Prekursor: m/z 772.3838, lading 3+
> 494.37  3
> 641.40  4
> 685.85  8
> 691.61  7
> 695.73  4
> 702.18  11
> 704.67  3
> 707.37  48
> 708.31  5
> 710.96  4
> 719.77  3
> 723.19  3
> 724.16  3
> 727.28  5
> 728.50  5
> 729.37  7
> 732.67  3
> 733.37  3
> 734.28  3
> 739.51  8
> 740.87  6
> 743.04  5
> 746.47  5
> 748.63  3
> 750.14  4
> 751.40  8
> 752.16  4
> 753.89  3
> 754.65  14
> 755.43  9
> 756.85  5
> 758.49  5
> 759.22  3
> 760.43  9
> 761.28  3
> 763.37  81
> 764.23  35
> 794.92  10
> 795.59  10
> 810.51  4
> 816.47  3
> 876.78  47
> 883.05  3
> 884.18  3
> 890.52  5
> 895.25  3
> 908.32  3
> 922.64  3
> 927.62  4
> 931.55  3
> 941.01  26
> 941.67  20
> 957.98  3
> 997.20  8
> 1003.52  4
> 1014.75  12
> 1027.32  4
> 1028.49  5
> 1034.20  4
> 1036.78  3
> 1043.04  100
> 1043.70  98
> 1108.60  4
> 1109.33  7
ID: VMGFEYSVNELENSKEAQIK, probability 0.90
Theoretical neutral mass: 2314.1151 Da
Mass error: +6.2 ppm
Cleavages seen: 8 of 19
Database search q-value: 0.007
Order not fixed by the main ion series: S7-V8, E10-K20
Matched peaks:
> 494.37  3 [unassigned]
> 641.40  4 [unassigned]
> 685.85  8 [unassigned]
> 691.61  7 [unassigned]
> 695.73  4 [unassigned]
> 702.18  11 [y_12++]
> 704.67  3 [unassigned]
> 707.37  48 [unassigned]
> 708.31  5 [unassigned]
> 710.96  4 [unassigned]
> 719.77  3 [unassigned]
> 723.19  3 [unassigned]
> 724.16  3 [unassigned]
> 727.28  5 [b_6]
> 728.50  5 [unassigned]
> 729.37  7 [unassigned]
> 732.67  3 [unassigned]
> 733.37  3 [unassigned]
> 734.28  3 [unassigned]
> 739.51  8 [y_19+++]
> 740.87  6 [unassigned]
> 743.04  5 [unassigned]
> 746.47  5 [unassigned]
> 748.63  3 [unassigned]
> 750.14  4 [unassigned]
> 751.40  8 [unassigned]
> 752.16  4 [unassigned]
> 753.89  3 [unassigned]
> 754.65  14 [unassigned]
> 755.43  9 [unassigned]
> 756.85  5 [unassigned]
> 758.49  5 [unassigned]
> 759.22  3 [unassigned]
> 760.43  9 [unassigned]
> 761.28  3 [unassigned]
> 763.37  81 [unassigned]
> 764.23  35 [unassigned]
> 794.92  10 [y_14++]
> 795.59  10 [unassigned]
> 810.51  4 [unassigned]
> 816.47  3 [unassigned]
> 876.78  47 [y_15++]
> 883.05  3 [unassigned]
> 884.18  3 [unassigned]
> 890.52  5 [unassigned]
> 895.25  3 [unassigned]
> 908.32  3 [unassigned]
> 922.64  3 [unassigned]
> 927.62  4 [unassigned]
> 931.55  3 [unassigned]
> 941.01  26 [y_16++]
> 941.67  20 [unassigned]
> 957.98  3 [unassigned]
> 997.20  8 [unassigned]
> 1003.52  4 [unassigned]
> 1014.75  12 [y_17++]
> 1027.32  4 [b_9]
> 1028.49  5 [unassigned]
> 1034.20  4 [unassigned]
> 1036.78  3 [unassigned]
> 1043.04  100 [y_18++]
> 1043.70  98 [unassigned]
> 1108.60  4 [unassigned]
> 1109.33  7 [unassigned]

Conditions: Species listed for the study: Bathymodiolus thermophilus and Bathymodiolus azoricus. Conditions of this sample: material: gill tissue. The sample was digested using trypsin. Low-resolution MS/MS; allow 0.5 m/z on fragment masses.